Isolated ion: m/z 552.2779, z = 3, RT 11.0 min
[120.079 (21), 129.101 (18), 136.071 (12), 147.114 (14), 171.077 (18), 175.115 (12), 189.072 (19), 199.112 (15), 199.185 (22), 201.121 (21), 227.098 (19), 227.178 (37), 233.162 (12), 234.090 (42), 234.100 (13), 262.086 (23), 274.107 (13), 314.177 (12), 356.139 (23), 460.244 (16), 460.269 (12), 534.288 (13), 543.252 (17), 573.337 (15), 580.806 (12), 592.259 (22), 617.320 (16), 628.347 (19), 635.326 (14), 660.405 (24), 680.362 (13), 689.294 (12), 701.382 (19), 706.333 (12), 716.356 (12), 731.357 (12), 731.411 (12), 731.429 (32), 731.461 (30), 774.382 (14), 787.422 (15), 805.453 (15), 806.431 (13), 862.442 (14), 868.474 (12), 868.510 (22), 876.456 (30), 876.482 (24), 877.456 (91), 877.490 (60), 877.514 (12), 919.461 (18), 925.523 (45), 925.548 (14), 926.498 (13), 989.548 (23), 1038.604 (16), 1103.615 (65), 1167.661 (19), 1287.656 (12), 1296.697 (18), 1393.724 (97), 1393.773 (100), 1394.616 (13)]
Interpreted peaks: {"y6": 660.405, "y7 +A": 731.429, "y8 +H": 868.510, "y9 +G": 925.523, "y10 +I": 1038.604, "y11 +E": 1167.661, "y12 +E": 1296.697, "y13 +P": 1393.724, "b2 +C[+57.0215]T": 262.086, "a2": 234.090}
Possible identities:
1. C[+57.0215]TPEEIGHATVTALR, 99%
Mods: carbamidomethylation on C1 | Formula: C69H115N21O24S | Calculated monoisotopic mass: 1653.8145 Da | Taxon: Strongyloides stercoralis

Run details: The analysed material came from Strongyloides stercoralis. The sample: material: infective third-stage larvae (iL3); time: 3 days agar plate culture; extract: RapiGest SF in TEAB lysate, tryptic digest. Peptides were produced with trypsin as the protease. Instrument used: TripleTOF 5600.